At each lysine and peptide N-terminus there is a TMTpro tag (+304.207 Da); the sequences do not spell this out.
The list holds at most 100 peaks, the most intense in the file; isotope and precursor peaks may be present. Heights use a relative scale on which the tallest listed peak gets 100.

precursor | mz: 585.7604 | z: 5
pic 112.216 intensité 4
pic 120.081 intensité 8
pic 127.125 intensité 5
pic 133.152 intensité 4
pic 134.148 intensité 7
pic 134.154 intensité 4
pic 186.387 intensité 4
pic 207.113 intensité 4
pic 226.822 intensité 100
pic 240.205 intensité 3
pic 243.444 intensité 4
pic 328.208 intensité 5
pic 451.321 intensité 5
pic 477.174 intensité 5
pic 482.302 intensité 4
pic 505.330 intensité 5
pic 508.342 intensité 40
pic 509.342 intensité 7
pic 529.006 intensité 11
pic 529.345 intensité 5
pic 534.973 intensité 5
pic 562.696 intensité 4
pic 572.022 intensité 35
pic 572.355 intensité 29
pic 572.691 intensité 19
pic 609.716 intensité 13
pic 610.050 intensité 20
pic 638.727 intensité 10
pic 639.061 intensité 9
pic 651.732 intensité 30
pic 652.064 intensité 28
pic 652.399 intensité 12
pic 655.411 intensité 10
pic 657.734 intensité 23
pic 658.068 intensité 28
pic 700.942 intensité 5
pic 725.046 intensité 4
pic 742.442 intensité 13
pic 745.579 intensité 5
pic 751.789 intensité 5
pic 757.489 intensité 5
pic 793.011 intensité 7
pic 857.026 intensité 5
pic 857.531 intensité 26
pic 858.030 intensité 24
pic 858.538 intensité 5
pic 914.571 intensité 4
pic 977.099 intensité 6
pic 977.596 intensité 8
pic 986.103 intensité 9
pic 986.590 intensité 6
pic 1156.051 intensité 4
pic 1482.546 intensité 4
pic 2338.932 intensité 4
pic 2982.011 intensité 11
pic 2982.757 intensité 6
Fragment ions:
imm. F: 120.081
reporter ion: 127.125
reporter ion: 133.152
reporter ion: 134.148
reporter ion: 134.154
y(3)++: 328.208
y(1): 451.321
b(8)+++: 505.330
y(2): 508.342
y(2) M+1: 509.342
b(9)+++: 529.006
b(9)+++ M+1: 529.345
b(10)+++: 572.022
b(10)+++ M+1: 572.355
b(10)+++ M+2: 572.691
b(11)+++: 609.716
b(11)+++ M+1: 610.050
b(12)+++: 638.727
b(12)+++ M+1: 639.061
y(3): 655.411
b(13)+++: 657.734
b(13)+++ M+1: 658.068
b(7)++: 700.942
y(4): 742.442
b(8)++: 757.489
b(9)++: 793.011
b(10)++: 857.531
b(10)++ M+1: 858.030
b(10)++ M+2: 858.538
b(13)-H2O++: 977.099
b(13)-H2O++ M+1: 977.596
b(13)++: 986.103
Proposed sequence: RPKEPAILAEISGIVSFGK - 0.99
PTMs: only the fixed ones | Elemental formula: C116[13C]21H229N27[15N]6O35 | Precursor error: -0.8 ppm | Explained intensity: 61% | Backbone bonds with an ion: 11 of 18 | Observed mass: 2923.766 Da | Order not shown by the fragments: R1-I7, I14-V15

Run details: The proteins were cleaved with trypsin. Which instrument? Orbitrap Fusion Lumos.